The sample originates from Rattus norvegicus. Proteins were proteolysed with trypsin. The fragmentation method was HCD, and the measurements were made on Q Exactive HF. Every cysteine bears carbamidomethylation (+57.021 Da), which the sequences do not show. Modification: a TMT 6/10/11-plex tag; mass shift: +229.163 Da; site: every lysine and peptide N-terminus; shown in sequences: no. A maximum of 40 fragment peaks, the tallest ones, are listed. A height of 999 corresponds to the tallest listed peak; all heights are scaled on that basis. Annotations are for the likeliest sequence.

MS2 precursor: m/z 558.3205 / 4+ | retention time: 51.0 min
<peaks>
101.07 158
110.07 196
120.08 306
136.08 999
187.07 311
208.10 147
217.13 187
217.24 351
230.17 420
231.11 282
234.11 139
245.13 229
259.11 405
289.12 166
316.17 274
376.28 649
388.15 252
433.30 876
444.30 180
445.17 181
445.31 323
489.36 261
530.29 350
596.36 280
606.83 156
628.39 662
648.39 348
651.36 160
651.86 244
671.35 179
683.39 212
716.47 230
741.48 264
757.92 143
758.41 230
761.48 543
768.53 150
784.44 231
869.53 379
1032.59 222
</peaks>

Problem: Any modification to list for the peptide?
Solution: No, there is none to report.

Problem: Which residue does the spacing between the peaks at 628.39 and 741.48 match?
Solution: Difference 113.09, in line with leucine or isoleucine (L/I) (residue mass 113.08).

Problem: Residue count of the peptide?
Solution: Number of residues: 16.

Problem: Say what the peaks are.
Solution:
376.28,y1 +K
433.30,y2 +G
596.36,y3 +Y
683.39,y4 +S
784.44,y5 +T
628.39,b4
741.48,b5 +L
869.53,b6 +Q
1032.59,b7 +Y
187.07,int EG
217.13,int PF-CO
245.13,int PF
316.17,int PFA
101.07,imm Q
120.08,imm F
136.08,imm Y
230.17,intact tag

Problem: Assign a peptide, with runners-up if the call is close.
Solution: VLEGLQYPFAVTSYGK, 99%

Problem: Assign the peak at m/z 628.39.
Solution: The peak at m/z 628.39 belongs to b4, i.e. the first 4 residues (VLEG), charge 1+.

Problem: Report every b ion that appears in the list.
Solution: b4, b5, b6 and b7.

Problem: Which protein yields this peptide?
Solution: RCG19928 (rCG_19928, A6KTD4), residues 97 to 112; number of other genes with the same peptide: 1.